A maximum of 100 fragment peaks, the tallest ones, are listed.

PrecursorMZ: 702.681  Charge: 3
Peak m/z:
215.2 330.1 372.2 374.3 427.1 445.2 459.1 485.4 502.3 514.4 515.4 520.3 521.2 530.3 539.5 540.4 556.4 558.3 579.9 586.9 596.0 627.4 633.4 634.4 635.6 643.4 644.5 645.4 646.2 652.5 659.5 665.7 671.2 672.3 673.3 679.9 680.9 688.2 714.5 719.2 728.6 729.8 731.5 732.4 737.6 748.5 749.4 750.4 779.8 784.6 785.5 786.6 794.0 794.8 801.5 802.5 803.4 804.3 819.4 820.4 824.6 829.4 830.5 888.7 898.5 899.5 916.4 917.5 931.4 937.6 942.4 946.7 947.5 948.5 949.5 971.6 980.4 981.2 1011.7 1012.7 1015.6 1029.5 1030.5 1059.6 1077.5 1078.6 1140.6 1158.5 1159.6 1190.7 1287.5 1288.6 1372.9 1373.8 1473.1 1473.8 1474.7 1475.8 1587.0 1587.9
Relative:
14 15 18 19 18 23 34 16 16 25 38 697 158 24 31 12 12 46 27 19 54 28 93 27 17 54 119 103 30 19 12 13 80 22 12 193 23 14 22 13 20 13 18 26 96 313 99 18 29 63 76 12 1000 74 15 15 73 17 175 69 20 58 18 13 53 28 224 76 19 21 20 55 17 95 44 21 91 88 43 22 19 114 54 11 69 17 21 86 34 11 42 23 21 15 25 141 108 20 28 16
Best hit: TLDEWSALLEEADLPFEK
Probability correct: 99%
Other possibilities: nothing close
PTMs: none
Formula: C96H144N20O33
Monoisotopic mass: 2105.0205 Da
Explained intensity: 76%
Bond coverage: 11 of 17
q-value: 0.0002
From protein: (R)-2-hydroxy-4-methylpentanoate CoA-transferase (hadA, Q5U921)
Organism: Clostridioides difficile
Neutral mass: 2105.021 Da
Matched peaks:
b_9(2+): 515.4
y_4: 520.3
y_4 M+1: 521.2
y_9-18(2+): 530.3
y_9(2+): 539.5
b_10(2+): 579.9
y_10(2+): 596.0
y_5: 633.4
y_5 M+1: 634.4
y_11-18(2+): 643.4
b_11(2+): 644.5
b_12(2+): 679.9
b_6: 732.4
b_13(2+): 737.6
y_6: 748.5
y_6 M+1: 749.4
b_14(2+): 794.0
b_7: 803.4
b_7 M+1: 804.3
y_7: 819.4
y_7 M+1: 820.4
b_8-18: 898.5
b_8-18 M+1: 899.5
b_8: 916.4
b_8 M+1: 917.5
y_16-18(2+): 937.6
y_16(2+): 946.7
y_8: 948.5
y_8 M+1: 949.5
b_17-18(2+): 971.6
b_17(2+): 980.4
b_9: 1029.5
b_9 M+1: 1030.5
y_9: 1077.5
y_9 M+1: 1078.6
b_10-18: 1140.6
b_10: 1158.5
b_10 M+1: 1159.6
b_11: 1287.5
b_11 M+1: 1288.6
b_13: 1473.8
b_13 M+1: 1474.7

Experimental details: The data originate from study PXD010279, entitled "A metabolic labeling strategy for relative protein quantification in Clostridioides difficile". Taxon: Clostridioides difficile 630. Sample conditions: strain: 630Δerm; material: cells; extract: cytosolic protein fraction; medium: brain heart infusion (BHI) complex medium; time: late exponential phase; internal standard: 15N-labelled cells grown on 15N-CDCM. Protease: trypsin. Data were collected with CID fragmentation on LTQ Orbitrap Velos. The fragment scans are low resolution (about ±0.5 m/z).